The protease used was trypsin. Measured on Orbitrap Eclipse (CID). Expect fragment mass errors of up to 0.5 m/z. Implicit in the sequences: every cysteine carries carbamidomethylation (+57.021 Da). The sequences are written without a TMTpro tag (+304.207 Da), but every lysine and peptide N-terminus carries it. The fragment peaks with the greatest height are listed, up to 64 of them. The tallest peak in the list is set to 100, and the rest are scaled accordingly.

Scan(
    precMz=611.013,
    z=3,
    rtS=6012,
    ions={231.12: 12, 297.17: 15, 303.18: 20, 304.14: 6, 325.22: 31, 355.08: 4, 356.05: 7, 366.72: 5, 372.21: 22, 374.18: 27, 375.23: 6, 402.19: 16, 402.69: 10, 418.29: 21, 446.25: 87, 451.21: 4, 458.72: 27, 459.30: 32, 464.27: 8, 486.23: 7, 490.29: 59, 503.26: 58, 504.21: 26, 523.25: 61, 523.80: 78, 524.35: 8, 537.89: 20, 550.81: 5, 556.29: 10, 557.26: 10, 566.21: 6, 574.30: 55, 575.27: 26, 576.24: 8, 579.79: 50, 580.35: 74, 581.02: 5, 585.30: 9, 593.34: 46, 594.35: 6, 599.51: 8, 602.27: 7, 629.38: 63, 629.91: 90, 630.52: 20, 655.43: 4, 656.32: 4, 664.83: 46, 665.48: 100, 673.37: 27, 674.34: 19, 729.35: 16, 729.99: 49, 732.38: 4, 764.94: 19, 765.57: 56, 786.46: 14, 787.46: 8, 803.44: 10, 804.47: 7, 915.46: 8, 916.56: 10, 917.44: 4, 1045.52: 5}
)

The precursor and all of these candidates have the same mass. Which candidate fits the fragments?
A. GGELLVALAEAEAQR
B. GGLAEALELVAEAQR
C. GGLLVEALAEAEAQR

B, that is, GGLAEALELVAEAQR. Matched fragment ions of the b and y series: 4 for A, 13 for B and 5 for C.

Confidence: 99%
Fragment assignments:
- y2, 303.18
- y3, 374.18
- y3 isotope, 375.23
- b7 2+ or y8 2+, 458.72
- y4-NH3, 486.23
- y4, 503.26
- y4 isotope, 504.21
- b8 2+, 523.80
- y5-H2O, 556.29
- y5, 574.30
- y5 isotope, 575.27
- b9 2+, 579.79
- b4-H2O, 585.30
- b10 2+, 629.38
- y6-H2O, 655.43
- b11 2+, 664.83
- y6, 673.37
- b12 2+, 729.35
- b5, 732.38
- b13 2+, 764.94
- y7, 786.46
- y7 isotope, 787.46
- b6, 803.44
- y8, 915.46
- b7, 916.56
- b7 isotope, 917.44
- b8, 1045.52